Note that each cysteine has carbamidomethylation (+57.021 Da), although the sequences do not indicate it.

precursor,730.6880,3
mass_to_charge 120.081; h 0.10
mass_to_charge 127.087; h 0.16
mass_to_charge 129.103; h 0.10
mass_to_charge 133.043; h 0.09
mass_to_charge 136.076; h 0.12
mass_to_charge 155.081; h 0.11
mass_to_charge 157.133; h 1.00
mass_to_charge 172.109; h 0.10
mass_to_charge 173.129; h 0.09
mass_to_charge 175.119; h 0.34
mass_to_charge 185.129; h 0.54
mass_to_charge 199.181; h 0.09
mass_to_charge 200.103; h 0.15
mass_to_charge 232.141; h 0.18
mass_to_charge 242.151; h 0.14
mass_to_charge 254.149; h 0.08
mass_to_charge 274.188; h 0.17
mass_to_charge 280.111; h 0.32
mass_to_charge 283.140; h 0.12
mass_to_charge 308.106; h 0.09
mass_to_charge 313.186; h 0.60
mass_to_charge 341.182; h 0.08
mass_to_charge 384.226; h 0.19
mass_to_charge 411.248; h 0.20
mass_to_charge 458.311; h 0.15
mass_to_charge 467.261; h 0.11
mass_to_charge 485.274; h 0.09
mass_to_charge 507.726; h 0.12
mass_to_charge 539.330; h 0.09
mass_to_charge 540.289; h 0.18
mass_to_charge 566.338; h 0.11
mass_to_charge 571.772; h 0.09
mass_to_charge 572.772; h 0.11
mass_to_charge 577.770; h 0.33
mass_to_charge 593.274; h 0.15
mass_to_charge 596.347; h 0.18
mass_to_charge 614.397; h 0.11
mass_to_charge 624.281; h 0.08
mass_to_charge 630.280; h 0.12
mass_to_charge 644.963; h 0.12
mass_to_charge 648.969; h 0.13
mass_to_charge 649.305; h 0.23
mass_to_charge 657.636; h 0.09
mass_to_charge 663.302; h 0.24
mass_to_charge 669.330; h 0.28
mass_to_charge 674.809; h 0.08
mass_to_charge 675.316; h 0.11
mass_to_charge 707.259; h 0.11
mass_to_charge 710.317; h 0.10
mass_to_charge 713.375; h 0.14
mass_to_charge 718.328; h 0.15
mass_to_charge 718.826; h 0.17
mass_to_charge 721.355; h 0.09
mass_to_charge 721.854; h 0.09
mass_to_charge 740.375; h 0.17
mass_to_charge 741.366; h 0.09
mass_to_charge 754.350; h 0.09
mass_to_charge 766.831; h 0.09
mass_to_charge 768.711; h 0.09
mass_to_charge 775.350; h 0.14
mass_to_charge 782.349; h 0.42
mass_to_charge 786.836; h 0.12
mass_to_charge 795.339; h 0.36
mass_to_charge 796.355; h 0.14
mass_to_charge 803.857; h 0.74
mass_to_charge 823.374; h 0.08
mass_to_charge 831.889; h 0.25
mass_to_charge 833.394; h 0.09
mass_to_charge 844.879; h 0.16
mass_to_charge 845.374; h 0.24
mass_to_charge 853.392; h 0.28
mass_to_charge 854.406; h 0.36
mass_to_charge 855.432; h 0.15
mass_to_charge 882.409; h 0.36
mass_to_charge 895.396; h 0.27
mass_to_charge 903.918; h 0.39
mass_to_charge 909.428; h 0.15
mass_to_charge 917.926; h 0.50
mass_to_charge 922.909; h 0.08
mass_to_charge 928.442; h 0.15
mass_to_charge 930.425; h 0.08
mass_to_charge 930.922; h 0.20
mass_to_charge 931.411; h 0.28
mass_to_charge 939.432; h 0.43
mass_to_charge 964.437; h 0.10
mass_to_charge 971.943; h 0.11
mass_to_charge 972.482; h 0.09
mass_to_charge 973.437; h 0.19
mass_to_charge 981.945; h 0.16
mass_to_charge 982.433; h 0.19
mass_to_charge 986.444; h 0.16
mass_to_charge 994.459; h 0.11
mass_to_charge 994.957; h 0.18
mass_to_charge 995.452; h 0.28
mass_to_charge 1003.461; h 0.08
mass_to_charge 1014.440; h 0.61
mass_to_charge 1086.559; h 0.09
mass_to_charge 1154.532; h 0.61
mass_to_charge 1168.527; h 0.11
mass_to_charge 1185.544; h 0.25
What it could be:
1. ALQATVGNSYK(carb)CNAEEHVR: 90%
Molecular formula: C90H144N30O32S
Calculated mass: 2189.0284 Da
Precursor mass error: +6.3 ppm
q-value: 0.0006
Species: Homo sapiens
Observed mass: 2189.042 Da
Order taken from the database: A1-L2
Explained peaks: 133.043 is imm(C(cam)); 136.076 is imm(Y); 157.133 is a2; 172.109 is int(QA-CO); 175.119 is y1; 185.129 is b2; 200.103 is int(QA); 242.151 is int(LQ); 274.188 is y2; 313.186 is b3; 384.226 is b4; 411.248 is y3; 467.261 is b5-H2O; 485.274 is b5; 507.726 is y8^2; 540.289 is y4; 566.338 is b6-H2O; 593.274 is y9^2; 669.330 is y5; 674.809 is y10^2; 675.316 is y10^2 isotope; 718.328 is y11^2; 718.826 is y11^2 isotope; 740.375 is y6; 766.831 is y12-NH3^2; 775.350 is y12^2; 795.339 is y13-NH3^2; 803.857 is y13^2; 844.879 is y14-NH3^2; 845.374 is y14-NH3^2 isotope; 853.392 is y14^2; 854.406 is y7; 895.396 is y15-NH3^2; 903.918 is y15^2; 930.425 is y16-H2O^2; 930.922 is y16-NH3^2; 939.432 is y16^2; 994.459 is y17-H2O^2; 994.957 is y17-NH3^2; 995.452 is y17-NH3^2 isotope; 1003.461 is y17^2; 1014.440 is y8; 1168.527 is y9-NH3; 1185.544 is y9

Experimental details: In terms of species, the sample is from Homo sapiens. Experimental condition: material: colon biopsy tissue; clinical group: severe ulcerative colitis; treatment: none (no infliximab history). Digestion was done with trypsin. Spectra from Orbitrap Exploris 480, fragmentation method HCD.